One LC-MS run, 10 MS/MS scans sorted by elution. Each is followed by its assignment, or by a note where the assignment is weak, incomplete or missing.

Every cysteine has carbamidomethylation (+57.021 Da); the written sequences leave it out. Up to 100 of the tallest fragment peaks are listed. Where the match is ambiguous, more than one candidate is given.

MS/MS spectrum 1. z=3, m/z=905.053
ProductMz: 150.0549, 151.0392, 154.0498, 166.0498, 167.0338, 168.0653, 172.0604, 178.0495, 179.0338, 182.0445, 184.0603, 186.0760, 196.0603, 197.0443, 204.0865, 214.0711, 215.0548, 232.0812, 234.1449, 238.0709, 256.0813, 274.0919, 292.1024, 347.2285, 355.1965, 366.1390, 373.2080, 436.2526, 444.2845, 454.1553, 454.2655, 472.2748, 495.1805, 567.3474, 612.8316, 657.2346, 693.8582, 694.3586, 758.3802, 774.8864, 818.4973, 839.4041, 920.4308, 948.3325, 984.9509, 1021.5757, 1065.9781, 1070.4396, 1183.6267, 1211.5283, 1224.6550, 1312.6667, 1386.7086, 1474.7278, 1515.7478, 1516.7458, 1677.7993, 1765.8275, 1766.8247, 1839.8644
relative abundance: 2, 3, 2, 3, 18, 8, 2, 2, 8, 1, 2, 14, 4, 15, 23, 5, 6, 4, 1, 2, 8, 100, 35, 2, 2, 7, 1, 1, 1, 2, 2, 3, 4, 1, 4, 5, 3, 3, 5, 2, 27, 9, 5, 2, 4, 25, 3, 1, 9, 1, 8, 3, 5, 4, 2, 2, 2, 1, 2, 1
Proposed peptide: VATTVISK with O-linked sugar of composition HexNAc2Hex2NeuAc4 (+1894.646 Da) (unlocalised) (90%)
Labelled peaks:
mz,ion
168.0653,HexNAc-2H2O
186.0760,HexNAc-H2O
204.0865,HexNAc
234.1449,y2
274.0919,NeuAc-H2O
292.1024,NeuAc
347.2285,y3
355.1965,b4-H2O
366.1390,HexHexNAc
373.2080,b4
444.2845,a5
454.2655,b5-H2O
472.2748,b5
567.3474,b6-H2O
657.2346,HexHexNAcNeuAc
818.4973,Y0
1021.5757,Y1

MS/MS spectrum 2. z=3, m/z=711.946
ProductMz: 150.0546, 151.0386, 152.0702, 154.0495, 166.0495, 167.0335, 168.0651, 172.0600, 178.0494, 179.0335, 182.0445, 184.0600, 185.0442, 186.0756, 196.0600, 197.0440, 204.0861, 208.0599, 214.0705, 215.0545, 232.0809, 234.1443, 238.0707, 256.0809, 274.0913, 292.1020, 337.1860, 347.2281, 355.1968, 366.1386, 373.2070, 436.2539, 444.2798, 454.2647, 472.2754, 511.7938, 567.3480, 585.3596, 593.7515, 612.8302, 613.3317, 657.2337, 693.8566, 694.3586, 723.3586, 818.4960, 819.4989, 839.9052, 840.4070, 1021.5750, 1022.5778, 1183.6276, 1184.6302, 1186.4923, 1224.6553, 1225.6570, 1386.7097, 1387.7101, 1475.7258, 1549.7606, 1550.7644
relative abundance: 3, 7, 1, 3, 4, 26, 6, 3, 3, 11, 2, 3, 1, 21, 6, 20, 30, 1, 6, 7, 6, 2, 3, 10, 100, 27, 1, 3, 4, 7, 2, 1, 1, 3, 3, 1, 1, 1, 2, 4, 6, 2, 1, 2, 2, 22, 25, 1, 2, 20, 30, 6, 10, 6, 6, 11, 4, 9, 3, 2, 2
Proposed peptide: no peptide assigned

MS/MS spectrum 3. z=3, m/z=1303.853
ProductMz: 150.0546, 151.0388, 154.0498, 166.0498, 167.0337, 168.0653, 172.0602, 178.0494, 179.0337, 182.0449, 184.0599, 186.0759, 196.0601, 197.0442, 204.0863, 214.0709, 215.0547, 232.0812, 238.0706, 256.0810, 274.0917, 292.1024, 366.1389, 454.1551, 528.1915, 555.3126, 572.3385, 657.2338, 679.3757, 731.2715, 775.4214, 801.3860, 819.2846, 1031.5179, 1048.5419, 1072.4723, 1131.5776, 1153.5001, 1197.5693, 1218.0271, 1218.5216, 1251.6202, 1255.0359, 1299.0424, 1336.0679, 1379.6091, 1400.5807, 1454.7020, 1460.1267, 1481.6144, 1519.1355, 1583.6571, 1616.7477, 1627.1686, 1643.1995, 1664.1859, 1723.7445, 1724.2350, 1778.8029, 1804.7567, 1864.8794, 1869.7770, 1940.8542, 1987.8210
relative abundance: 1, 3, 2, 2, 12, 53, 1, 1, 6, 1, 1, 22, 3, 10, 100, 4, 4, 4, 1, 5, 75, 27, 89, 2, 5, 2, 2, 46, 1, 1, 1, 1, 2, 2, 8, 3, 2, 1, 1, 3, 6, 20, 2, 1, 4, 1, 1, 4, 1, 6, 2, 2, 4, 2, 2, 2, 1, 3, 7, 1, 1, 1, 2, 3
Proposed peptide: AFGSNPN(HexNAc5Hex6NeuAc3)LTK (90%)
Labelled peaks:
mz,ion
168.0653,HexNAc-2H2O
186.0759,HexNAc-H2O
204.0863,HexNAc
274.0917,NeuAc-H2O
292.1024,NeuAc
366.1389,HexHexNAc
528.1915,Hex2HexNAc
555.3126,y5-NH3
572.3385,y5
657.2338,HexHexNAcNeuAc
801.3860,b8
1048.5419,Y0
1251.6202,Y1
1454.7020,Y2
1616.7477,Y3
1778.8029,Y4
1940.8542,Y5

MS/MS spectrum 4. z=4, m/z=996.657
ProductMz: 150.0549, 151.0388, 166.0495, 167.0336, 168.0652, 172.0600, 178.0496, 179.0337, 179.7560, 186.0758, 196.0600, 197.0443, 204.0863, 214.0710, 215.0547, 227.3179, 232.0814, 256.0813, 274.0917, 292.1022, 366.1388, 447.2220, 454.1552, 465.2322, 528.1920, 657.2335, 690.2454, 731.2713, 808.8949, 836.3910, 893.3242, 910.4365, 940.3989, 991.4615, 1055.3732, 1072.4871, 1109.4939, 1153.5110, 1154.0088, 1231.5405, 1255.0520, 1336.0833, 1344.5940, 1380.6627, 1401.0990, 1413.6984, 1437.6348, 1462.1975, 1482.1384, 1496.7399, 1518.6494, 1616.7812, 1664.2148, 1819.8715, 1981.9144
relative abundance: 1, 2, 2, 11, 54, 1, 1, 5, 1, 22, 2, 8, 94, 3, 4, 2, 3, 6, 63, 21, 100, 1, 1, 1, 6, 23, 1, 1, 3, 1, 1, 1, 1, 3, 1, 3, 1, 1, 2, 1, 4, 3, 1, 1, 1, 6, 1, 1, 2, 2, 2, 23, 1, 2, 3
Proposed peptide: not identified

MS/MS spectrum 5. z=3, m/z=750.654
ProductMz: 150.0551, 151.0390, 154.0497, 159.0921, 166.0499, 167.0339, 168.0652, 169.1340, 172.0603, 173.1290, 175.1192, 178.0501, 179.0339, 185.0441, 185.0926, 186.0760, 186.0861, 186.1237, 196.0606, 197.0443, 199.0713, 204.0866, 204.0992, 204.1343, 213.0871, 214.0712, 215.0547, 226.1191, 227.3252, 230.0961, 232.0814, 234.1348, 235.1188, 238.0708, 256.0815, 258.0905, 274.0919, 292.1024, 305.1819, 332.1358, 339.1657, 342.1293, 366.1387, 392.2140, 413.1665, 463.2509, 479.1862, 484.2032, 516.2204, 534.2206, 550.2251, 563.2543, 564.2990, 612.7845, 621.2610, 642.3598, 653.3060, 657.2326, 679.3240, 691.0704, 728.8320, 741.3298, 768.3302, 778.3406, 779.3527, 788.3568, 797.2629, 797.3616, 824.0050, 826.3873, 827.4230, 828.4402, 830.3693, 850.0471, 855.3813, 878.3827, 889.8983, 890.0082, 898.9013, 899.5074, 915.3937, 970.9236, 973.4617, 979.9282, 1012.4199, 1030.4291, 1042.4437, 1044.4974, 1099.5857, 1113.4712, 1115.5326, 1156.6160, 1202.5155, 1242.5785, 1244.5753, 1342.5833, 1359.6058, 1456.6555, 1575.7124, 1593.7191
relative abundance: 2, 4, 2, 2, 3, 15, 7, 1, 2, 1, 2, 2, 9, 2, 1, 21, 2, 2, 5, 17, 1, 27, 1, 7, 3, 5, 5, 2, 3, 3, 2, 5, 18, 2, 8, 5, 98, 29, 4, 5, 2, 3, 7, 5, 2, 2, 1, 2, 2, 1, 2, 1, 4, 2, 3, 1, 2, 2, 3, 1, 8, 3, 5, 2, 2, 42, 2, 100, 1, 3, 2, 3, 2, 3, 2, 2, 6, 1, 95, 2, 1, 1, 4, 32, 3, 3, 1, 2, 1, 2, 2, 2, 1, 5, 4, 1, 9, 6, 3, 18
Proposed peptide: HPDEAAFFDTASTGK and O-linked sugar of composition HexNAc1Hex1NeuAc1 (+656.228 Da), position not fixed by the fragments (90%)
Labelled peaks:
mz,ion
168.0652,HexNAc-2H2O
185.0926,PD-CO internal
186.0760,HexNAc-H2O
186.1237,y2-H2O
204.0866,HexNAc
204.1343,y2
213.0871,PD internal
235.1188,b2
274.0919,NeuAc-H2O
292.1024,NeuAc
305.1819,y3
332.1358,b3-H2O
342.1293,PDE internal
366.1387,HexHexNAc
392.2140,y4
413.1665,PDEA internal
463.2509,y5
479.1862,b4
484.2032,PDEAA internal
550.2251,b5
564.2990,y6
621.2610,b6
657.2326,HexHexNAcNeuAc
679.3240,y7
728.8320,y14^2
768.3302,b7
797.3616,Y0^2
826.3873,y8
898.9013,Y1^2
915.3937,b8
973.4617,y9
1012.4199,b9-H2O
1030.4291,b9
1044.4974,y10
1113.4712,b10-H2O
1115.5326,y11
1202.5155,b11
1244.5753,y12
1342.5833,y13-NH3
1359.6058,y13
1456.6555,y14
1593.7191,Y0

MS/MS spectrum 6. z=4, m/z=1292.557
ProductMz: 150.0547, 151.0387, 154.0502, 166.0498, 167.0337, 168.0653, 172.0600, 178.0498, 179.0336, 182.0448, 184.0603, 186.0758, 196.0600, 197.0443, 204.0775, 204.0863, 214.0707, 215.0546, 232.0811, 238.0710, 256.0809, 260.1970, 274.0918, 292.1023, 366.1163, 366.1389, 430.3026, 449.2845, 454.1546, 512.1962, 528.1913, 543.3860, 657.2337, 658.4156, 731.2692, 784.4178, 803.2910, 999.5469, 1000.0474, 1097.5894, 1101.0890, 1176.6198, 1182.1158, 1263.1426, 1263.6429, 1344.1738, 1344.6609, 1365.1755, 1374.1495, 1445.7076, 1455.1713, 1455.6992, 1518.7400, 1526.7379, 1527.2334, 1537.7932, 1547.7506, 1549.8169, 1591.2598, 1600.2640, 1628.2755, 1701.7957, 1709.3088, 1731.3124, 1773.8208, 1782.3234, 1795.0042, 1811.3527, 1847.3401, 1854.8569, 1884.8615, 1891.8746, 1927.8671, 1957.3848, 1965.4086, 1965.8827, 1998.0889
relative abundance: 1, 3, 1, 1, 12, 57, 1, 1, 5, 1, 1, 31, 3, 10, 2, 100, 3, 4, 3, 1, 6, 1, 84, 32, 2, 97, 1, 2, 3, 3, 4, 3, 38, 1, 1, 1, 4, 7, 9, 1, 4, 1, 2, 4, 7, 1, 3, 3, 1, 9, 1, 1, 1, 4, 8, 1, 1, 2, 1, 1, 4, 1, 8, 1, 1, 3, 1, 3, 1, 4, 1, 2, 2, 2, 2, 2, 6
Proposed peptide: VVLHPN(HexNAc6Hex7Fuc1NeuAc3)YSQVDIGLIK (90%)
Labelled peaks:
mz,ion
168.0653,HexNAc-2H2O
186.0758,HexNAc-H2O
204.0863,HexNAc
260.1970,y2
274.0918,NeuAc-H2O
292.1023,NeuAc
366.1389,HexHexNAc
430.3026,y4
449.2845,b4
512.1962,HexHexNAcFuc
528.1913,Hex2HexNAc
543.3860,y5
657.2337,HexHexNAcNeuAc
658.4156,y6
999.5469,Y1^2
1000.0474,Y1^2+i
1101.0890,Y2^2
1182.1158,Y3^2
1263.1426,Y4^2
1263.6429,Y4^2+i
1344.1738,Y5^2
1795.0042,Y0
1998.0889,Y1

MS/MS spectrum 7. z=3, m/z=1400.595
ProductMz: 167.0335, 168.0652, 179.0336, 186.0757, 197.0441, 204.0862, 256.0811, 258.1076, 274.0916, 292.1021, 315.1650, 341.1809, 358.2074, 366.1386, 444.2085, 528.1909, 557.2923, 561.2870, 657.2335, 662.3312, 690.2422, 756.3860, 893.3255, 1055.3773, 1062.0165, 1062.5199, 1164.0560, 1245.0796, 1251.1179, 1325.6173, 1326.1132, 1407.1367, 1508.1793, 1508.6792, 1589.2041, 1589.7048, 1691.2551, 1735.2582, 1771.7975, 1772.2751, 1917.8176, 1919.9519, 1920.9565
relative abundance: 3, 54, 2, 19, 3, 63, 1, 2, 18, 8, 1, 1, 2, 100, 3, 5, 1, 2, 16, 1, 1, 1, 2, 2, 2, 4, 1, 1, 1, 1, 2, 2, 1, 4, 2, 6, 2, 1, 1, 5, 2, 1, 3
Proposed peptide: SVQEIQATFFYFTPN(HexNAc5Hex6NeuAc1)K via the M+1 peak (90%)
Labelled peaks:
mz,ion
168.0652,HexNAc-2H2O
186.0757,HexNAc-H2O
204.0862,HexNAc
258.1076,QE internal
274.0916,NeuAc-H2O
292.1021,NeuAc
315.1650,b3
341.1809,y3-NH3
358.2074,y3
366.1386,HexHexNAc
444.2085,b4
528.1909,Hex2HexNAc
557.2923,b5
657.2335,HexHexNAcNeuAc
756.3860,b7
1062.0165,Y1^2
1062.5199,Y1^2+i
1325.6173,Y4^2
1326.1132,Y4^2+i
1919.9519,Y0
1920.9565,Y0+i

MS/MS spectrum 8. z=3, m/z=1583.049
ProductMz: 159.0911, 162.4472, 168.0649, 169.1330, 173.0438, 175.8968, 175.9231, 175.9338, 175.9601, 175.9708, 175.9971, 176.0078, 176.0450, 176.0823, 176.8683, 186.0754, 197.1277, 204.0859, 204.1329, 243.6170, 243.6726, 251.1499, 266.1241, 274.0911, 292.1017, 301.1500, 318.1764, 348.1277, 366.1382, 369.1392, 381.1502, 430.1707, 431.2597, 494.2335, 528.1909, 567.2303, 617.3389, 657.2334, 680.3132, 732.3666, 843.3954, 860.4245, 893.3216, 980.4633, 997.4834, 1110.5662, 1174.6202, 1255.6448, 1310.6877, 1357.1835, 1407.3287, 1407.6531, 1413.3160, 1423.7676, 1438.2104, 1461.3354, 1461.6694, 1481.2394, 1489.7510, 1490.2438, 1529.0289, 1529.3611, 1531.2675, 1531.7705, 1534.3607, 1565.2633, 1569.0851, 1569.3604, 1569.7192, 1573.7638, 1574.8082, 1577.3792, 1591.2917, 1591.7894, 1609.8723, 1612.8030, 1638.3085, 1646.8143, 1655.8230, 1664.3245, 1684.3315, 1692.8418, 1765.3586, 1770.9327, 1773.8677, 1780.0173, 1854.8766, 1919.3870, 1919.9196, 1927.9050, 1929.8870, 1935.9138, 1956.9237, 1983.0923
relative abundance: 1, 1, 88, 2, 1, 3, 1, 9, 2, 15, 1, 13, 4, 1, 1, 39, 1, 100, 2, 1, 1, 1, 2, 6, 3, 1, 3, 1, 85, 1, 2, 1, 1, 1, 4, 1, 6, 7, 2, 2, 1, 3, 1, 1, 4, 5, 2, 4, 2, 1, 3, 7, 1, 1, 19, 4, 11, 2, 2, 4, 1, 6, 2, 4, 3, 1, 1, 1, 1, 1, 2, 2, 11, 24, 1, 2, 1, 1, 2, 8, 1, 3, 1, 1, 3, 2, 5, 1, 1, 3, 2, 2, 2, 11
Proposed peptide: EEQYN(HexNAc4Hex5Fuc1)STYRVVSVLTVLHQDWLNGK (90%)
Labelled peaks:
mz,ion
159.0911,imm(W)
168.0649,HexNAc-2H2O
186.0754,HexNAc-H2O
204.0859,HexNAc
204.1329,y2
251.1499,LH internal
266.1241,HQ internal
301.1500,y3-NH3
318.1764,y3
366.1382,HexHexNAc
369.1392,b3-H2O
381.1502,HQD internal
430.1707,QDW internal
431.2597,y4
494.2335,LHQD internal
528.1909,Hex2HexNAc
567.2303,HQDW internal
617.3389,y5
732.3666,y6
843.3954,y7-NH3
860.4245,y7
980.4633,y8-NH3
997.4834,y8
1110.5662,y9
1310.6877,y11
1423.7676,y12
1489.7510,Y0^2
1490.2438,Y0^2+i
1591.2917,Y1^2
1591.7894,Y1^2+i
1609.8723,y14
1664.3245,Y1+Fuc^2
1692.8418,Y2^2
1773.8677,Y3^2
1854.8766,Y4^2
1935.9138,Y5^2

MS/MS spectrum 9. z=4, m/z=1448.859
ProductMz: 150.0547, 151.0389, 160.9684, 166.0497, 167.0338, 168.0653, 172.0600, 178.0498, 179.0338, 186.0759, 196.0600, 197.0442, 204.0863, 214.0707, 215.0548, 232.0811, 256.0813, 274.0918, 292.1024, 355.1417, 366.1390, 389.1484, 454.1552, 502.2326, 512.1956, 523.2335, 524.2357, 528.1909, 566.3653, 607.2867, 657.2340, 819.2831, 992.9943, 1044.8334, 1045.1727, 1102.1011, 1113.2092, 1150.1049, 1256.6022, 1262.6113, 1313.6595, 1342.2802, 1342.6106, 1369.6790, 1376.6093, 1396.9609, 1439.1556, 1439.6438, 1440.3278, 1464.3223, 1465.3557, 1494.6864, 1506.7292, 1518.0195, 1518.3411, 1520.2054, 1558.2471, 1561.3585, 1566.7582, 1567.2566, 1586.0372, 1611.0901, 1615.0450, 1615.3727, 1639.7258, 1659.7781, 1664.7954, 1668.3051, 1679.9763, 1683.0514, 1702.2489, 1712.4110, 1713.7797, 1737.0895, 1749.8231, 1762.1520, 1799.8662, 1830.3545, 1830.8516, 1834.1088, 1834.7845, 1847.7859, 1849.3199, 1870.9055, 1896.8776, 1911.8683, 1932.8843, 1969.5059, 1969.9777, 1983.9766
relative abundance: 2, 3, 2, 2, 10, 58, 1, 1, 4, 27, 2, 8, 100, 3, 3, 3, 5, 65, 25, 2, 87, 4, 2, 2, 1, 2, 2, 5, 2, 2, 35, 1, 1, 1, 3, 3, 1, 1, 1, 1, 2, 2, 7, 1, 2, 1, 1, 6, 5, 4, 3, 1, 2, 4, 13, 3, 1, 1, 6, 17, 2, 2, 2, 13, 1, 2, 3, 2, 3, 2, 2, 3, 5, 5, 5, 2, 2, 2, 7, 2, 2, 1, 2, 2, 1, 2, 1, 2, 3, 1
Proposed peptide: ICDLLVANNHFAHFFAPQNLTNMNK, glycosylated (about 2862 Da of glycan, composition uncertain), taking the precursor as the M+1 isotope peak (90%)
Labelled peaks:
mz,ion
168.0653,HexNAc-2H2O
186.0759,HexNAc-H2O
204.0863,HexNAc
274.0918,NeuAc-H2O
292.1024,NeuAc
366.1390,HexHexNAc
389.1484,b3
502.2326,b4
512.1956,HexHexNAcFuc
528.1909,Hex2HexNAc
607.2867,y5
657.2340,HexHexNAcNeuAc
1044.8334,Y1^3
1045.1727,Y1^3+i
1566.7582,Y1^2
1567.2566,Y1^2+i
1668.3051,Y2^2
1799.8662,b15
1830.3545,Y4^2
1830.8516,Y4^2+i
1870.9055,b16

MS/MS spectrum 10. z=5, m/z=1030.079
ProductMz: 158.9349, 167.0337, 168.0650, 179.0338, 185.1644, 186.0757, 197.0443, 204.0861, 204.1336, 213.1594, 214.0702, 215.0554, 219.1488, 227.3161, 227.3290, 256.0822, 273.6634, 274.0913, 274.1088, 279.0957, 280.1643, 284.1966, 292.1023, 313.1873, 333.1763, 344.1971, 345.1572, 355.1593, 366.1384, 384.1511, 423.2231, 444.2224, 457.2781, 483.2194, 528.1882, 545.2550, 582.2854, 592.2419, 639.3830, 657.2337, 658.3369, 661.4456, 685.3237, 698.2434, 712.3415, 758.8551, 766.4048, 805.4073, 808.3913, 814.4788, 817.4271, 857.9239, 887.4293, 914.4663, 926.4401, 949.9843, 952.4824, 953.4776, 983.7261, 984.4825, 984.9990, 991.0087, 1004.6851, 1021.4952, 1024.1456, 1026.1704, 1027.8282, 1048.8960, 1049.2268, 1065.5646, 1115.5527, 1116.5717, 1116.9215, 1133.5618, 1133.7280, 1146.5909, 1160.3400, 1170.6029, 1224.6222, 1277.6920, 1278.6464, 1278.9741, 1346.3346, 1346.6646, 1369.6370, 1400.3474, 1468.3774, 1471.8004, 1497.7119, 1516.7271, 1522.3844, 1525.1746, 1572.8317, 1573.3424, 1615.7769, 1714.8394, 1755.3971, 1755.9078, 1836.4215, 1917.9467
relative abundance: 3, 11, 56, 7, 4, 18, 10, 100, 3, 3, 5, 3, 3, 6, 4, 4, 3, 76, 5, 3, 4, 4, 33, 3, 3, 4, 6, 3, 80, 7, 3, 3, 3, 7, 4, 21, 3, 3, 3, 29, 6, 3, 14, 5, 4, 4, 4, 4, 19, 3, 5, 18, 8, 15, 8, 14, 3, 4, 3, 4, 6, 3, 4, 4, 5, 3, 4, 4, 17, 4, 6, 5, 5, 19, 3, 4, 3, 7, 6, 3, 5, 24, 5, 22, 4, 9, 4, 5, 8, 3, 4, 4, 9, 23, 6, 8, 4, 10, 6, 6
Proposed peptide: KLSSWVLLMKYLGN(HexNAc4Hex5NeuAc2)ATAIFFLPDEGK (90%)
Labelled peaks:
mz,ion
168.0650,HexNAc-2H2O
185.1644,VL-CO internal
186.0757,HexNAc-H2O
204.0861,HexNAc
204.1336,y2
213.1594,VL internal
274.0913,NeuAc-H2O
292.1023,NeuAc
333.1763,y3
366.1384,HexHexNAc
528.1882,Hex2HexNAc
545.2550,y5
657.2337,HexHexNAcNeuAc
658.3369,y6
805.4073,y7
814.4788,b7
952.4824,y8
1048.8960,Y1^3
1065.5646,y9
1116.5717,Y2^3
1170.6029,Y3^3
1224.6222,Y4^3
1278.6464,Y5^3
1572.8317,Y1^2
1573.3424,Y1^2+i
1755.3971,Y3^2
1755.9078,y16
1836.4215,Y4^2

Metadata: Sample details: material: plasma. Proteolysis: trypsin. Fragmentation | HCD.